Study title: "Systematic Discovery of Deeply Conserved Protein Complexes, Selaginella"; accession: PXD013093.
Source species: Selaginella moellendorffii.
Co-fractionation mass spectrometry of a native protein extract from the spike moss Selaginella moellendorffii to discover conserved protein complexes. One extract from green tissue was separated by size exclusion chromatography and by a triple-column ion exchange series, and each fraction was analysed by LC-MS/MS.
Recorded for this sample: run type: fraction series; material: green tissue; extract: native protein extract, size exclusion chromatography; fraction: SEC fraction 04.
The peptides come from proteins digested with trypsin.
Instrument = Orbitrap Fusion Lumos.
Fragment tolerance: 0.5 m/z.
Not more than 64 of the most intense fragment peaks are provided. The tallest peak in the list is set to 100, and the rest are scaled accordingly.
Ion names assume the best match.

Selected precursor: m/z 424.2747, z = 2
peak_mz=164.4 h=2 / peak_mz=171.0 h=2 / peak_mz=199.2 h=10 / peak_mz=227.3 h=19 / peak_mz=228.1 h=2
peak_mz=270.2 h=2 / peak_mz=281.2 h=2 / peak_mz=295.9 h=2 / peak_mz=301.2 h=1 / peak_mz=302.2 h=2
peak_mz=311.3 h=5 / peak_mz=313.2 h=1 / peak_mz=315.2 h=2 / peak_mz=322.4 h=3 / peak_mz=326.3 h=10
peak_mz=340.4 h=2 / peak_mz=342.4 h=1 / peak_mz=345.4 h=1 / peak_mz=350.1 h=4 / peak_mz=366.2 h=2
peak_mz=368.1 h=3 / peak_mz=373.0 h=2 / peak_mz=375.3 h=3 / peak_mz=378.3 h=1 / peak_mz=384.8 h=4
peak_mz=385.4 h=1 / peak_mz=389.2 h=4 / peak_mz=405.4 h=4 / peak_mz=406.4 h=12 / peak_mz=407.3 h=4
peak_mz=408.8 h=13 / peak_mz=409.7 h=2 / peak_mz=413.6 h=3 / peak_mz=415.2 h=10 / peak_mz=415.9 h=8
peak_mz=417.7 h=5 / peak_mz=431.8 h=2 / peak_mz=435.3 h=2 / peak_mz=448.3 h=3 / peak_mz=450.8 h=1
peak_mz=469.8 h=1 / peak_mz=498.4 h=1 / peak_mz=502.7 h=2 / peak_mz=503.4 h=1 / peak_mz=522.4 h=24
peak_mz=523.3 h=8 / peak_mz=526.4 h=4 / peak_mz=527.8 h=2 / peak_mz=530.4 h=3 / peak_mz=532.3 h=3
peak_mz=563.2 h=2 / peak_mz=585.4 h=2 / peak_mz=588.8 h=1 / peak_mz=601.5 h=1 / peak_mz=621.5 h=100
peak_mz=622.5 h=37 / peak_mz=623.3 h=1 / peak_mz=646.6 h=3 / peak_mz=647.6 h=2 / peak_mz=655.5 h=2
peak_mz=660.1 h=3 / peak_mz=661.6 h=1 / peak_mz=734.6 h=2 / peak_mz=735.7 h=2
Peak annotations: y2 at 322.4, y3 at 435.3, y4 at 522.4, y5 at 621.5, y6 at 734.6, b2 at 227.3, b3 at 326.3, b5 at 526.4, b6-H2O at 655.5, a2 at 199.2, parent-H2O²⁺ at 415.2, y4+i at 523.3, y5+i at 622.5
Rank 1: LLVSLFR (probable)
Modified residues: none; Monoisotopic mass: 846.5327 Da; Share of listed intensity explained: 62%; Bonds covered: 5 of 6; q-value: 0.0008; Order taken from the database: F6-R7